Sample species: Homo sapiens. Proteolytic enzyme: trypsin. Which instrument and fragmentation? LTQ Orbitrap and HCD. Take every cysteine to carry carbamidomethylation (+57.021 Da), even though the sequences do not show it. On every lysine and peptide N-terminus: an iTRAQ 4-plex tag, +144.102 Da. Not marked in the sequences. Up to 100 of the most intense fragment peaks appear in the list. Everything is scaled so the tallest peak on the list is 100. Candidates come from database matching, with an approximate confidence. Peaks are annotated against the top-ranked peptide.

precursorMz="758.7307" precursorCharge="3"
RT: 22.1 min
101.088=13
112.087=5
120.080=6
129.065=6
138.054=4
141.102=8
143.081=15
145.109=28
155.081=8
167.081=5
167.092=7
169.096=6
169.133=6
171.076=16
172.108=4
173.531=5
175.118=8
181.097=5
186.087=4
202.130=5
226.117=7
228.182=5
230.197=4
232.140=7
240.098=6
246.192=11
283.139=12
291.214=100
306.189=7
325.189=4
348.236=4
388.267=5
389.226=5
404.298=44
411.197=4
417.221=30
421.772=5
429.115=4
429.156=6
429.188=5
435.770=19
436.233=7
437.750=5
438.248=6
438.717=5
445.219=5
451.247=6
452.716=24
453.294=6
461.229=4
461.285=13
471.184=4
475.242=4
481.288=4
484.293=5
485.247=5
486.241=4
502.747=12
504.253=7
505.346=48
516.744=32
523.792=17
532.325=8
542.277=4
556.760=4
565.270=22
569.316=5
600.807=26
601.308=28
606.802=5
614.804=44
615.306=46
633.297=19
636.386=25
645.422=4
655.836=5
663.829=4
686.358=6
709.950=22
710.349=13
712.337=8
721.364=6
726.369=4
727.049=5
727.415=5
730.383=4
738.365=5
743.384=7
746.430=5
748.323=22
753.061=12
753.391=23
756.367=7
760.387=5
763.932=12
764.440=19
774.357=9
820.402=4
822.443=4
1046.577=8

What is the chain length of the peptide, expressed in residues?
Residues: 18.

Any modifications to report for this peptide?
None.

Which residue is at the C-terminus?
Lysine [K].

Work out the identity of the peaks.
y1 (291.214); y2 (404.298); y3 (505.346); y4 (636.386); y5 (764.440); y8 (1046.577); y8++ (523.792); y12++ (763.932); b1 (232.140); b3 (417.221); b4 (504.253); b5 (633.297); b6 (748.323); b7++ (452.716); b8++ (516.744); b9++ (565.270); b10++ (614.804); y5-H2O (746.430); y6-H2O++ (437.750); b4-H2O (486.241); b9-NH3++ (556.760); a3 (389.226); int PG (155.081); int GQ (186.087); int QP (226.117); int PGQ (283.139); int QPV (325.189); int PGQQ (411.197); int RQPV (481.288); Imm-R-NH3 (112.087); cleaved tag (145.109); y6-H2O++ 13C (438.248); b10++ 13C (615.306)

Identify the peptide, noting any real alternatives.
{"SGQSEDRQPVPGQQMTLK": "99%"}

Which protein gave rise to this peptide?
Complement C3 (C3, P01024), residues 567 to 584.